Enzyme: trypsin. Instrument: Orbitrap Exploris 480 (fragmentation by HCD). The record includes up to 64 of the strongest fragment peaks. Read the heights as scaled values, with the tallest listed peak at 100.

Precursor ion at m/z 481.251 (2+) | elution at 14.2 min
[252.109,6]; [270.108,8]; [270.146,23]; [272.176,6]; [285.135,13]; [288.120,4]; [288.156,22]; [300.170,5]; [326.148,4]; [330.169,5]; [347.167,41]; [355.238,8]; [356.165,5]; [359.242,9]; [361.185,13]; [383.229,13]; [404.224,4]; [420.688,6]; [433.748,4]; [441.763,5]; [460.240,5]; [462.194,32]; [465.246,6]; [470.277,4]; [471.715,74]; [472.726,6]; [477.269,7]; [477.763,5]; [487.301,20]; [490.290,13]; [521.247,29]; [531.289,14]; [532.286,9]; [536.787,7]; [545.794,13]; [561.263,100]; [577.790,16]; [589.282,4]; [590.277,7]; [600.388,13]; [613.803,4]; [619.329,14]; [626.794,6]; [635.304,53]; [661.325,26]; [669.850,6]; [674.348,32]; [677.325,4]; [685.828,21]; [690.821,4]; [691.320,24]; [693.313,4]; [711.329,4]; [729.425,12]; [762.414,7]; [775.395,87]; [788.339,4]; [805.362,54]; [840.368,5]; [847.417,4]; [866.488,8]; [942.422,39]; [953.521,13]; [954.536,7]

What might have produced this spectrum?
SVTIVDN(+0.98)GR
Reliability: good

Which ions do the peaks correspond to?
b3-H2O 270.146
b3 288.156
y3 347.167
b4-H2O 383.229
y4 462.194
y5 561.263
y6 674.348
y7 775.395

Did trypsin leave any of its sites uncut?
No missed sites.

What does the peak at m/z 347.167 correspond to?
The identity of the m/z 347.167 peak is y3: the last 3 residues (NGR), charge 1+.

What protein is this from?
DNA topoisomerase (ATP-hydrolyzing) (MXAN_2483, Q1D9H0), residues 71 to 79.